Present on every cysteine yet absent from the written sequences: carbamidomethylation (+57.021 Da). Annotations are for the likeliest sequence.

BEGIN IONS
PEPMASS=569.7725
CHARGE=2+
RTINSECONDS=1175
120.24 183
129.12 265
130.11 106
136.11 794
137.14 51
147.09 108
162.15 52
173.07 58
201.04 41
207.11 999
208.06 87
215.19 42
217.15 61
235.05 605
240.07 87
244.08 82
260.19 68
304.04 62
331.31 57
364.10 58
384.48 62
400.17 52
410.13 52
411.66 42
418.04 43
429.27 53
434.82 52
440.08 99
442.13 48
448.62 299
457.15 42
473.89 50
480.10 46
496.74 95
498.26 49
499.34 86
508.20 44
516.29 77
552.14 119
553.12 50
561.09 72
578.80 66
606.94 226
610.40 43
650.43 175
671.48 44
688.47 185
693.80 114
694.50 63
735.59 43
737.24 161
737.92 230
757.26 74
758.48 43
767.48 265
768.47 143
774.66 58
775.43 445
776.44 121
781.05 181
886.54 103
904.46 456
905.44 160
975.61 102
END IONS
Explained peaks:
y(1) 147.09
y(2) 260.19
y(3) 331.31
y(5) 516.29
y(7) 688.47
y(8) 775.43
y(9) 904.46
y(10) 975.61
b(2) 235.05
b(3) 364.10
b(5) 508.20
b(7) 737.24
y(1)-H2O 129.12
y(5)-NH3 499.34
y(7)-NH3 671.48
y(8)-H2O 757.26
y(9)-H2O 886.54
b(2)-H2O 217.15
a(2) 207.11
y(8) isotope 776.44
y(9) isotope 905.44
Possible sequences:
  YAESGDNAALK [near certain, 99%]
PTMs: none
Molecular formula: C48H75N13O19
Mass error: +0.2 ppm
Bonds covered: 10 of 10
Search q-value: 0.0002
Protein: DUF305 domain-containing protein (BK022_13360, A0A1S1P4R1)
Location: 147-157
Organism: Methylorubrum extorquens
Precursor neutral mass: 1137.530 Da
Order not shown by the fragments: none

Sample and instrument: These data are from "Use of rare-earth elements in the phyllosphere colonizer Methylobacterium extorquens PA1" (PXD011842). Sample origin: Methylorubrum extorquens PA1. Recorded for this sample: strain: PA1; material: bacterial cells. The protease here was trypsin. Spectra were recorded on Orbitrap Fusion using HCD fragmentation. Fragment m/z values are accurate only to about 0.5.